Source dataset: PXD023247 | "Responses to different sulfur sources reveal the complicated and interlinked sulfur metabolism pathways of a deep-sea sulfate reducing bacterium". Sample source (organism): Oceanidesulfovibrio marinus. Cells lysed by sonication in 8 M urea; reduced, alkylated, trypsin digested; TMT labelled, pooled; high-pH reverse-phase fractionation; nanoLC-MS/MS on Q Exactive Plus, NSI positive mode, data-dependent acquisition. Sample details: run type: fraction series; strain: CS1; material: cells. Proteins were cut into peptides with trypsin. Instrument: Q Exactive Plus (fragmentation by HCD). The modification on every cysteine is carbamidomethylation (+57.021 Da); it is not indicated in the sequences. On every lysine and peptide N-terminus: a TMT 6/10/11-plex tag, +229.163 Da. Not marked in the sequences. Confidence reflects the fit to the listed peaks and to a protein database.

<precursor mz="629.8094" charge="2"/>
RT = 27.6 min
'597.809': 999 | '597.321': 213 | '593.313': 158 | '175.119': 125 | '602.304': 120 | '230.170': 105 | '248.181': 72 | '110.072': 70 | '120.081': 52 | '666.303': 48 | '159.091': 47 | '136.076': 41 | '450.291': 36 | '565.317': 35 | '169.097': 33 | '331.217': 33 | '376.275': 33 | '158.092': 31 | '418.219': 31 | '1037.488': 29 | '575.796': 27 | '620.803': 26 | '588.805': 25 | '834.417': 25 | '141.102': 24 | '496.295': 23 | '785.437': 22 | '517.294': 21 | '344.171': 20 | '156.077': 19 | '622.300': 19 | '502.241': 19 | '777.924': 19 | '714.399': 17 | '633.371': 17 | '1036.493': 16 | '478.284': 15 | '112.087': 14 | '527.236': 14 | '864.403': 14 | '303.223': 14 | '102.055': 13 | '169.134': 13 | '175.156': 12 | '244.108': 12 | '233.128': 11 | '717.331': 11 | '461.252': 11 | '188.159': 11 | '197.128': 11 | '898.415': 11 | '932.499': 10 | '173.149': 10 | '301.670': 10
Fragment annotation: {"y1 +R": 175.12, "y3 +GW": 418.22, "y5 +M(+15.99)T": 666.30, "b1 +T": 331.22, "b2 +F": 478.28, "b3 +N(+0.98)": 593.31, "b6 +M(+15.99)TG": 898.42, "y1-NH3": 158.09, "y2-NH3": 344.17, "y4-NH3": 502.24, "y5-CH4SO": 602.30, "y6-CH4SO": 717.33, "y7-CH4SO": 864.40, "b6-CH4SO": 834.42, "a1": 303.22, "a2": 450.29, "a3": 565.32, "precursor-CH4SO 2+": 597.81, "precursor-H2O 2+": 620.80, "immonium R-NH3": 112.09, "immonium F": 120.08, "immonium W": 159.09, "cleaved tag": 230.17}
Sequence: TFN(+0.98)M(+15.99)TGWR
Conf.: near certain, 99%
PTMs: deamidation on N3 and oxidation on M4
Molecular formula: C53[13C]4H84N13[15N]O16S
Mass error: +2.2 ppm
Share of listed intensity explained: 69%
Bonds covered: 6 of 7
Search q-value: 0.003
From protein: Aminotransferase (DQK91_06245, A0A6P1ZI72)
Observed mass: 1257.604 Da